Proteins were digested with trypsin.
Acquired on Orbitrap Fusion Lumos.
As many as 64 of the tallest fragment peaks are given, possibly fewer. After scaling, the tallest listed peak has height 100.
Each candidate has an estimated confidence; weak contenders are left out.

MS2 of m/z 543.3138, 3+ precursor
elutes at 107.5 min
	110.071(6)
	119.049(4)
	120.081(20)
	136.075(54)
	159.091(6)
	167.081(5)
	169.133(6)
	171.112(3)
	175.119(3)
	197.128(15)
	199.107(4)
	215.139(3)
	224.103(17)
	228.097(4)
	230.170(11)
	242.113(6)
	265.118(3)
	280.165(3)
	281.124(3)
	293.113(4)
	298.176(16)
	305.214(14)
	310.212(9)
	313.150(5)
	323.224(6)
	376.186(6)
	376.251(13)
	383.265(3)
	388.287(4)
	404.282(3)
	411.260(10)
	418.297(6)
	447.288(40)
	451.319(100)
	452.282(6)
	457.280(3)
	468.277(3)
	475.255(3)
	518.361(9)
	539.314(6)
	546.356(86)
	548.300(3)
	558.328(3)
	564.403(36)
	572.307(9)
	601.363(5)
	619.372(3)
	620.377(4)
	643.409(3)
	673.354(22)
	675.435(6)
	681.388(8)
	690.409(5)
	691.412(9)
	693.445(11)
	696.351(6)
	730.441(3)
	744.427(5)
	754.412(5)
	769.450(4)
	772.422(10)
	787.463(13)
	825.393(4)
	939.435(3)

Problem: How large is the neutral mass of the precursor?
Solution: 1626.920 Da, which is the difference m/z − 1.00728 multiplied by 3.

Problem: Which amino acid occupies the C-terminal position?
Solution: Residue: lysine (K).

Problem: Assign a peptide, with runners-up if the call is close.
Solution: {"TPVLFDVYEIK[+304.2071]": "high"}

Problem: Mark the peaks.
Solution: 451.32 y1 | 136.08 imm(Y) | 564.40 y2 | 673.35 b6 | 120.08 imm(F) | 298.18 b3 | 197.13 int(PV) | 305.21 intact tag | 693.45 y3 | 411.26 b4 | 772.42 b7 | 572.31 int(PVLFD) | 310.21 int(PVL) | 169.13 int(PV-CO) | 675.44 y3-H2O | 376.19 int(LFD) | 744.43 a7 | 754.41 b7-H2O | 293.11 int(YE) | 199.11 b2 | 457.28 int(PVLF) | 558.33 b5 | 265.12 int(YE-CO) | 171.11 a2 | 280.17 b3-H2O | 475.26 int(VLFD) | 383.27 a4

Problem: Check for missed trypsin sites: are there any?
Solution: No.

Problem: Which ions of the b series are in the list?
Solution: b2, b3, b4, b5, b6 and b7.